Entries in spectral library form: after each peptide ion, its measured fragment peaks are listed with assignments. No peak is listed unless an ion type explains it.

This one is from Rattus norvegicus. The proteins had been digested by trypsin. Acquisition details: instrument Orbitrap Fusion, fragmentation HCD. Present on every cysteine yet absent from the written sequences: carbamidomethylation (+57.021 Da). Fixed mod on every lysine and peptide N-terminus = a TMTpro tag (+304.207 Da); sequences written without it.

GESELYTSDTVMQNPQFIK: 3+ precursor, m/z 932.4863
136.076: I = 26 (imm(Y)), 217.082: I = 7 (internal ES), 226.118: I = 26 (internal PQ),
260.106: I = 9 (internal MQ), 286.103: I = 12 (internal TSD-H2O), 304.113: I = 8 (internal TSD),
305.214: I = 27 (tag ion), 373.187: I = 16 (internal PQF), 374.149: I = 6 (internal MQN),
451.319: I = 100 (y1), 460.282: I = 7 (y5-NH3++), 468.795: I = 11 (y5++),
491.278: I = 8 (b2), 564.403: I = 37 (y2), 707.352: I = 54 (b4),
711.471: I = 36 (y3), 792.442: I = 6 (a5), 820.436: I = 72 (b5),
839.529: I = 5 (y4), 936.583: I = 46 (y5), 955.505: I = 6 (a6),
983.499: I = 42 (b6), 1050.625: I = 7 (y6), 1066.536: I = 7 (b7-H2O),
1084.547: I = 17 (b7), 1286.605: I = 8 (b9), 1369.643: I = 12 (b10-H2O)
Match probability: 99%

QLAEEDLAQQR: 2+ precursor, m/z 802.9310
158.092: I = 6 (y1-NH3), 175.119: I = 29 (y1), 200.103: I = 3 (internal AQ),
201.087: I = 3 (internal AE), 245.076: I = 3 (internal ED), 257.124: I = 3 (internal QQ),
286.151: I = 10 (y2-NH3), 303.177: I = 8 (y2), 305.214: I = 10 (tag ion),
356.109: I = 3 (internal EED-H2O), 374.119: I = 3 (internal EED), 405.278: I = 11 (a1),
414.209: I = 5 (y3-NH3), 431.236: I = 6 (y3), 433.273: I = 44 (b1),
445.156: I = 3 (internal AEED), 485.247: I = 3 (y4-NH3), 502.273: I = 8 (y4),
518.362: I = 6 (a2), 546.357: I = 18 (b2), 598.331: I = 5 (y5-NH3),
615.357: I = 100 (y5), 617.394: I = 15 (b3), 713.357: I = 3 (y6-NH3),
730.384: I = 18 (y6), 746.437: I = 10 (b4), 793.925: I = 2 (p-H2O++),
794.419: I = 6 (p-NH3++), 859.426: I = 14 (y7), 875.479: I = 4 (b5),
988.469: I = 8 (y8), 990.506: I = 29 (b6), 1059.506: I = 15 (y9),
1103.590: I = 8 (b7), 1172.590: I = 19 (y10), 1174.626: I = 6 (b8)
Match probability: 99%

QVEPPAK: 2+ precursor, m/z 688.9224
266.150: I = 2 (internal PPA), 305.214: I = 11 (tag ion), 358.735: I = 2 (y4++),
405.278: I = 10 (a1), 433.273: I = 44 (b1), 451.320: I = 17 (y1),
504.346: I = 7 (a2), 522.357: I = 6 (y2), 532.341: I = 22 (b2),
619.409: I = 22 (y3), 633.389: I = 10 (a3), 644.356: I = 1 (b3-NH3),
661.384: I = 49 (b3), 680.409: I = 1 (p-NH3++), 698.452: I = 1 (y4-H2O),
716.462: I = 100 (y4), 758.437: I = 5 (b4), 827.494: I = 9 (y5-H2O),
845.505: I = 5 (y5), 926.526: I = 3 (b6), 944.574: I = 4 (y6)
Match probability: 99%